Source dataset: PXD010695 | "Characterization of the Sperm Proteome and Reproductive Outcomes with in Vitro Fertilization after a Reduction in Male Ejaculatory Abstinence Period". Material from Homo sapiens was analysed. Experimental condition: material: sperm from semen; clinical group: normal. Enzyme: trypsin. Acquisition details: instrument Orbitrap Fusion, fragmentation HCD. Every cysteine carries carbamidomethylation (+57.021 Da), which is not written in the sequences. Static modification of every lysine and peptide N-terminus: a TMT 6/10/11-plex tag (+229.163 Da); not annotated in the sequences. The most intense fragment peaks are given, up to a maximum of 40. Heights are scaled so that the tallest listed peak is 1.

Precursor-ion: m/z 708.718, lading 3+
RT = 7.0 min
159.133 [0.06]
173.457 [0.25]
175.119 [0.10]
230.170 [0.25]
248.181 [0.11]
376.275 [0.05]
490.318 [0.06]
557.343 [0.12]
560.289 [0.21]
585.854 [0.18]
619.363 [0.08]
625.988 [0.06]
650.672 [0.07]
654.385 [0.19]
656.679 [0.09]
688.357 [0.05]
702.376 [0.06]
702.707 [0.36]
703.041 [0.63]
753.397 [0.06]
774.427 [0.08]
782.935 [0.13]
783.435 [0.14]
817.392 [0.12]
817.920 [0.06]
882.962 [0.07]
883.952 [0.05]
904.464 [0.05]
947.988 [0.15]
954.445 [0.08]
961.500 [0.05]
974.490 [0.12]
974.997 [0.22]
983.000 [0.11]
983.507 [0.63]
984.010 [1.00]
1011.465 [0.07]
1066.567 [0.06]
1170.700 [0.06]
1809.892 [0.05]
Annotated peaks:
| m/z | ion |
|---|---|
| 376.275 | y1 |
| 490.318 | y2 |
| 619.363 | y3 |
| 557.343 | y5^2+ |
| 1170.700 | y6 |
| 585.854 | y6^2+ |
| 654.385 | y7^2+ |
| 782.935 | y9^2+ |
| 560.289 | b3 |
| 817.392 | b5 |
| 954.445 | b6 |
| 1011.465 | b7 |
| 753.397 | b9^2+ |
| 817.920 | b10^2+ |
| 774.427 | y9-17^2+ |
| 702.707 | prec-18^3+ |
| 703.041 | prec-17^3+ |
| 230.170 | intact tag |
| 783.435 | y9^2+ M+1 |
Assignment: SQDQEHGHKENK
ID confidence: 0.99
Modified residues: only the fixed ones; Share of listed intensity explained: 46%; Bond coverage: 7 of 11; Source protein: Semenogelin-2 (SEMG2, Q02383); Species: Homo sapiens; Residues the ladder does not order: S1-D3, Q4-E5, H8-K9